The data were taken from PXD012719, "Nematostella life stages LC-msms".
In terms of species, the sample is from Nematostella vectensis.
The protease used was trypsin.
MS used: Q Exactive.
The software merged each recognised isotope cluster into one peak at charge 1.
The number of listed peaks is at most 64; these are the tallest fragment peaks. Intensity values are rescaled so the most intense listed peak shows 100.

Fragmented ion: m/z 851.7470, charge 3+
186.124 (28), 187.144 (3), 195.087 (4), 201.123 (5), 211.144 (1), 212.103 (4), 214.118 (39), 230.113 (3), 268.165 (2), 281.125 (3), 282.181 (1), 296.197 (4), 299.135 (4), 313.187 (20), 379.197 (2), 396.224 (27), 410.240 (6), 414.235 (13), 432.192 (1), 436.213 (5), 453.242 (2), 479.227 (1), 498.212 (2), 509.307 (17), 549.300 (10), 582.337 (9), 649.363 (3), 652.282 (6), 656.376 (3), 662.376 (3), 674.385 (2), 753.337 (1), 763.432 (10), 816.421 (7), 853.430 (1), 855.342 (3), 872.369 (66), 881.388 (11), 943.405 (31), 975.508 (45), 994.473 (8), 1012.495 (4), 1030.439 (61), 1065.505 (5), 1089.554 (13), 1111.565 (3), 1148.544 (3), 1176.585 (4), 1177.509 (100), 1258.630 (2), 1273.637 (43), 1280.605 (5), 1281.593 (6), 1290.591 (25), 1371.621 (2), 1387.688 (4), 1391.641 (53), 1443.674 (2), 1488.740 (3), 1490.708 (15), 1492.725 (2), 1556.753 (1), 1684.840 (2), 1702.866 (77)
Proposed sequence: GHN[+0.9840]GWVTQIATNPSNPDTILSSSR
Confidence: high
Modifications: deamidation on N3
Theoretical neutral mass: 2552.2255 Da
Error: -2.5 ppm
Intensity explained: 26%
Backbone bonds with an ion: 15 of 23
Protein's organism: Nematostella vectensis
Measured neutral mass: 2552.219 Da
Identified fragments:
195.087,b2
281.125,int NPS-H2O
299.135,int NPS
313.187,int QIA
414.235,int TQIA
432.192,b8-H2O++
436.213,y4
549.300,y5
652.282,b6
662.376,y6
753.337,b7
763.432,y7
881.388,b8
975.508,y9
994.473,b9
1065.505,b10
1089.554,y10
1148.544,b11-H2O
1176.585,y11
1273.637,y12
1280.605,b12
1387.688,y13
1488.740,y14